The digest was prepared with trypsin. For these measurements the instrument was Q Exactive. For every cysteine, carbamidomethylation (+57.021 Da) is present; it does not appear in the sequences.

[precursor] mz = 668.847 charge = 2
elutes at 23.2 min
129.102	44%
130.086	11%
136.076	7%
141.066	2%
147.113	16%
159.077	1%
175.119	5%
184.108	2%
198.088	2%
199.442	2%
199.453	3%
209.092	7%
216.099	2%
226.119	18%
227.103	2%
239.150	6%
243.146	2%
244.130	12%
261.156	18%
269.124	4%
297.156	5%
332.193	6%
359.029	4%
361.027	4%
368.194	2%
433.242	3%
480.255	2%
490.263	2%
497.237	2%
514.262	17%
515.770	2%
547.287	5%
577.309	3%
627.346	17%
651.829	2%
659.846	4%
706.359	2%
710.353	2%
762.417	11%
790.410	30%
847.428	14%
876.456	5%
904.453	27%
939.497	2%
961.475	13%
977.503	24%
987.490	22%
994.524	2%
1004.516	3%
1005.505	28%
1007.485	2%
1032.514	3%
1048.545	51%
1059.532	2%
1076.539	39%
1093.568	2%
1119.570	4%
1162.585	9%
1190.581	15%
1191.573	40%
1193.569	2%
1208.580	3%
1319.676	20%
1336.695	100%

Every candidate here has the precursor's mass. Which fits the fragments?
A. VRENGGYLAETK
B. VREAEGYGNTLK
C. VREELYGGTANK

VREELYGGTANK, option C. The b and y ions that match come to 2 for A, 2 for B and 15 for C.

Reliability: 99%
Marked peaks: 129.102 [y1-H2O]; 130.086 [y1-NH3]; 136.076 [Y immonium]; 141.066 [internal-GT-H2O]; 147.113 [y1]; 159.077 [internal-GT]; 198.088 [internal-GGT-H2O]; 216.099 [internal-GGT]; 239.150 [b2-NH3]; 243.146 [y2-H2O]; 244.130 [y2-NH3]; 261.156 [y2]; 332.193 [y3]; 368.194 [b3-NH3]; 433.242 [y4]; 490.263 [y5]; 497.237 [b4-NH3]; 514.262 [b4]; 547.287 [y6]; 627.346 [b5]; 659.846 [parent-H2O++]; 710.353 [y7]; 762.417 [a6]; 790.410 [b6]; 847.428 [b7]; 876.456 [a8]; 904.453 [b8]; 977.503 [a9]; 987.490 [b9-H2O]; 1005.505 [b9]; 1048.545 [a10]; 1076.539 [b10]; 1162.585 [a11]; 1190.581 [b11]; 1336.695 [parent]